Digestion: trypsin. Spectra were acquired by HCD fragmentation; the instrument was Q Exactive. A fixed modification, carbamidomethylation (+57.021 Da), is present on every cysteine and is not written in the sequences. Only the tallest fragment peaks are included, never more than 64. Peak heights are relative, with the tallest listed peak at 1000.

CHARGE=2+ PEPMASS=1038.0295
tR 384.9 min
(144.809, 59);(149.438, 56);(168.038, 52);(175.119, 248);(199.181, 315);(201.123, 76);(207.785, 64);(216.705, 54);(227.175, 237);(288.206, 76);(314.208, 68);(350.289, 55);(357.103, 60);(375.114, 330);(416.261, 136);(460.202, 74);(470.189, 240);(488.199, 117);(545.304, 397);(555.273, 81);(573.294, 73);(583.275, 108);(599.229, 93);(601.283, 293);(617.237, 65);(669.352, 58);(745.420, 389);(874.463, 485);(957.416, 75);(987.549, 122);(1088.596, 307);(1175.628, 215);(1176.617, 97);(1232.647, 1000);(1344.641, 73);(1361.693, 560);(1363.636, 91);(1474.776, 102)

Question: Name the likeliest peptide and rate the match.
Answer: LLSGDDLEGSTIESIEQLR, 0.99

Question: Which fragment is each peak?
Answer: [(175.119, "y1"), (199.181, "a2"), (201.123, "int. LS"), (227.175, "b2"), (288.206, "y2"), (314.208, "b3"), (375.114, "int. SGDD"), (416.261, "y3"), (545.304, "y4"), (583.275, "b6-H2O"), (601.283, "b6"), (745.420, "y6"), (874.463, "y7"), (987.549, "y8"), (1088.596, "y9"), (1175.628, "y10"), (1232.647, "y11"), (1361.693, "y12"), (1474.776, "y13")]